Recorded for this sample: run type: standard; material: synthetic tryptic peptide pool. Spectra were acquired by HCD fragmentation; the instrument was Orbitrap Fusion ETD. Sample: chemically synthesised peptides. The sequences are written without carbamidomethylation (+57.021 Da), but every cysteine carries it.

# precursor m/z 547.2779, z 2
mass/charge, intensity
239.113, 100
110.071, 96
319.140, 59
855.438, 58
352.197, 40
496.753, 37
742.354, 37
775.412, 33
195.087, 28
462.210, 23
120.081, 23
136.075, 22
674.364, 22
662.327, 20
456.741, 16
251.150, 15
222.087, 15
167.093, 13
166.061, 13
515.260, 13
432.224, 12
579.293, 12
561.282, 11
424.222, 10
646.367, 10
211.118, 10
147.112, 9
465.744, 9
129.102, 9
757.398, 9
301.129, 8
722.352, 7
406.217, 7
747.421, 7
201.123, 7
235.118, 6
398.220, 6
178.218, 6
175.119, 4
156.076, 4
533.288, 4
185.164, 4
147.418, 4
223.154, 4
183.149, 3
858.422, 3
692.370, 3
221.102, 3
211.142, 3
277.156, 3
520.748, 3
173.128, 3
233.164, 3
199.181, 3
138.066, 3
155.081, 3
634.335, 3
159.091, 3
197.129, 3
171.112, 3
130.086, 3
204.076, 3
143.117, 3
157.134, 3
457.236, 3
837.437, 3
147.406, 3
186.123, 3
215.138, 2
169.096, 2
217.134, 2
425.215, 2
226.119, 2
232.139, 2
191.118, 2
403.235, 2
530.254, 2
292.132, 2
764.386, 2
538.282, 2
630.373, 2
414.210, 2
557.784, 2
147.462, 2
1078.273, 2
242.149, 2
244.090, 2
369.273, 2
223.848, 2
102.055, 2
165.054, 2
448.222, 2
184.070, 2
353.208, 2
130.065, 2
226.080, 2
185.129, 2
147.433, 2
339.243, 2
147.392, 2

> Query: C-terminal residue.
Y = tyrosine.

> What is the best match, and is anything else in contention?
THLYFLHY 99%

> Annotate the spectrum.
imm(H) = 110.071, imm(F) = 120.081, imm(Y) = 136.075, a2+ = 211.118, b2-H2O+ = 221.102, int(HL-CO) = 223.154, b2+ = 239.113, int(HL) = 251.150, int(LY) = 277.156, y2-H2O+ = 301.129, y2+ = 319.140, b3+ = 352.197, int(FLH) = 398.220, y3-H2O+ = 414.210, int(LYF) = 424.222, y3+ = 432.224, b7++ = 456.741, b7++ M+1 = 457.236, y7++ = 496.753, b4+ = 515.260, y4-H2O+ = 561.282, y4+ = 579.293, a5+ = 634.335, b5+ = 662.327, y5+ = 742.354, a6+ = 747.421, b6-H2O+ = 757.398, b6+ = 775.412, y6+ = 855.438

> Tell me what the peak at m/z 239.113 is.
It is b2+ at m/z 239.113: the first 2 residues (TH), charge 1+.